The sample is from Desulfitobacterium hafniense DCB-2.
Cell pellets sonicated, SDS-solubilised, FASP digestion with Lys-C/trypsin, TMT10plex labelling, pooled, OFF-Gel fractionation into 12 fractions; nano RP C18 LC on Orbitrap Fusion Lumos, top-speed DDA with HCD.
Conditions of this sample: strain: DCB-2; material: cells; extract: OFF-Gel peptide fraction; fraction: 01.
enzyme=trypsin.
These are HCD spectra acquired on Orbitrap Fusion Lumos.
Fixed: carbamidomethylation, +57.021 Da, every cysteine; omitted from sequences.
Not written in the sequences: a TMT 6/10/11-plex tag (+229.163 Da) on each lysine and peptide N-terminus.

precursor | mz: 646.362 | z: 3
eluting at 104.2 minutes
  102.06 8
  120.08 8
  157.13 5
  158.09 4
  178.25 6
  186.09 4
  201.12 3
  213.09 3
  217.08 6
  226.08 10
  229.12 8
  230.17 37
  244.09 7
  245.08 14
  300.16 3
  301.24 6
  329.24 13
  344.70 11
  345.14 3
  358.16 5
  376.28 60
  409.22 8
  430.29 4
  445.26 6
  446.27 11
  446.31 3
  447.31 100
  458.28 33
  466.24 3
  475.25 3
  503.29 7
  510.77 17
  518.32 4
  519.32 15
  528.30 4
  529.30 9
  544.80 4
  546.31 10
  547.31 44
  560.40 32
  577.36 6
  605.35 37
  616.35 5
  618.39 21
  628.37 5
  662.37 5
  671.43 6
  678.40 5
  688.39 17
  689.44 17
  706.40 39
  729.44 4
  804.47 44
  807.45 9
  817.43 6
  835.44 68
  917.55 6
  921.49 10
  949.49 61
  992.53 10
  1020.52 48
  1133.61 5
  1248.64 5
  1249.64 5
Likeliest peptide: VEFTENAIDELAK (99%)
Formula: C81[13C]8H143N17[15N]2O28
Matched intensity: 78%
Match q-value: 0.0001
Source protein: ATP-dependent protease ATPase subunit HslU (hslU, B8FRG8)
Taxon: Desulfitobacterium hafniense
Measured neutral mass: 1936.064 Da
Stretches of unproven order: none
Peak identities: {"y1": 376.28, "y2": 447.31, "y3": 560.40, "y4": 689.44, "y5": 804.47, "y6": 917.55, "b1": 329.24, "b2": 458.28, "b3": 605.35, "b4": 706.40, "b5": 835.44, "b6": 949.49, "b7": 1020.52, "b8": 1133.61, "b9": 1248.64, "y4-H2O": 671.43, "b4-H2O": 688.39, "b5-H2O": 817.43, "a1": 301.24, "a2": 430.29, "a3": 577.36, "a4": 678.40, "a5": 807.45, "a6": 921.49, "a7": 992.53, "int. NA-CO": 158.09, "int. NA": 186.09, "int. ID-CO": 201.12, "int. DE-CO": 217.08, "int. EN-H2O": 226.08, "int. ID": 229.12, "int. EN": 244.09, "int. DE": 245.08, "int. AID": 300.16, "int. TEN": 345.14, "int. IDE": 358.16, "imm E": 102.06, "imm F": 120.08, "tag ion": 230.17, "b9 13C": 1249.64}